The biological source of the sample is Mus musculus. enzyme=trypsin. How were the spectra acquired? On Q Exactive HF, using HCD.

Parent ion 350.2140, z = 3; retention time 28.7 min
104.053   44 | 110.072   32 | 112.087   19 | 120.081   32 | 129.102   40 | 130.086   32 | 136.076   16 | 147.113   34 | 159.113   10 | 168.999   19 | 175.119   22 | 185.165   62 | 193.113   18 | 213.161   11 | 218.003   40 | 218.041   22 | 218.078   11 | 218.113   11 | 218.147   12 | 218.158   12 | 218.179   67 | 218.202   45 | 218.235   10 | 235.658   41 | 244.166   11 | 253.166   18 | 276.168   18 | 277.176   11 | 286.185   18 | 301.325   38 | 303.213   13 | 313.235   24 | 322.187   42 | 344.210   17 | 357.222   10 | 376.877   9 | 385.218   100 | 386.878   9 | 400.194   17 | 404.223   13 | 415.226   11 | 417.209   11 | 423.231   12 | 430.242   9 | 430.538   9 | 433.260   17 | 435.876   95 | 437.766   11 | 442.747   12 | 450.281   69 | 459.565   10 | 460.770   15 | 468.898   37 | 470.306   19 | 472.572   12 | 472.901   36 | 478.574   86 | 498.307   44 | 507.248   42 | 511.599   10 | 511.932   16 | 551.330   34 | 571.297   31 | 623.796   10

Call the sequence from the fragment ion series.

Precursor: m/z 350.2140; charge: 3+; neutral mass: 1047.620 Da.

Beginning at water plus a proton (19.018), read the y ions from the C-terminus:
y1 147.113: +128.095 = K
y2 303.213: +156.100 = R
y3 450.281: +147.068 = F
y4 551.330: +101.049 = T
Taking the last y ion from MH+ leaves 497.30 = a gap of unknown composition

Starting from a proton (1.007), the b series reads from the N-terminus:
b ion 385.218: +384.211 = a gap of unknown composition
b ion 498.307: +113.089 = L/I

Partial sequence: {384.211}LTFRK. L = Leu or Ile.

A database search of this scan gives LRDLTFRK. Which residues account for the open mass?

LRD weighs 384.212, for the gap of 384.211.
Total: 1047.619 Da calculated, 1047.620 Da from the precursor.

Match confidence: very strong, 98%
What each peak is: 385.22 = b3+ | 450.28 = y3+ | 498.31 = b4+ | 129.10 = y1-H2O+ | 551.33 = y4+ | 147.11 = y1+ | 130.09 = y1-NH3+ | 120.08 = imm F | 112.09 = imm R-NH3 | 470.31 = a4+ | 276.17 = y4++ | 193.11 = b3++ | 286.19 = y2-NH3+ | 253.17 = b2-NH3+ | 344.21 = prec-H2O+++ | 433.26 = y3-NH3+ | 303.21 = y2+ | 357.22 = a3+